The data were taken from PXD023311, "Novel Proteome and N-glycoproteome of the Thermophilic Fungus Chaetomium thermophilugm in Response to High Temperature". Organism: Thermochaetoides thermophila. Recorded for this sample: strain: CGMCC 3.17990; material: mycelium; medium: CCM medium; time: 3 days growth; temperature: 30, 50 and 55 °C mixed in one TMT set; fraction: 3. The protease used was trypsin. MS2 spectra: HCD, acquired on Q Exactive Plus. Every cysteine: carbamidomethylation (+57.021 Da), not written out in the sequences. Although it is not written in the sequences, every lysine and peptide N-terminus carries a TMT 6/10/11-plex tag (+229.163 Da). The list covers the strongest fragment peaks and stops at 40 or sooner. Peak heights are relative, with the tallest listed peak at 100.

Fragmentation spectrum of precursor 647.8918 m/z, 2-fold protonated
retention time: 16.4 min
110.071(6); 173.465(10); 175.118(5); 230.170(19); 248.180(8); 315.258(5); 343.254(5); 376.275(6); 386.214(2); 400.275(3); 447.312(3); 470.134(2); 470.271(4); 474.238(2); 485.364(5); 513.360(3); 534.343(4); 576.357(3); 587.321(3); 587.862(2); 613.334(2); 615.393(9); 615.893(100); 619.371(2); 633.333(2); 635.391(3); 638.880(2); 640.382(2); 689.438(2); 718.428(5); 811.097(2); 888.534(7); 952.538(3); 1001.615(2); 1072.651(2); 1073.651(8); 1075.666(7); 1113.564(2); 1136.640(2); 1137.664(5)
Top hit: IGIM[+15.9949]TSAK (99%)
Molecular formula: C51[13C]8H105N11[15N]2O16S
Calculated monoisotopic mass: 1293.7732 Da
Intensity explained: 64%
Bond coverage: 7 of 7
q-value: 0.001
From protein: Uncharacterized protein (CTHT_0060540, G0SF23)
Organism: Chaetomium thermophilum
Precursor neutral mass: 1293.769 Da
Assignments: {"whole tag": 230.170, "a1": 315.258, "b1": 343.254, "y1": 376.275, "b2": 400.275, "y2": 447.312, "a3": 485.364, "b3": 513.360, "y3": 534.343, "prec-CH4SO 2+": 615.893, "y4": 635.391, "y5-CH4SO": 718.428, "y7-CH4SO": 888.534, "y7": 952.538}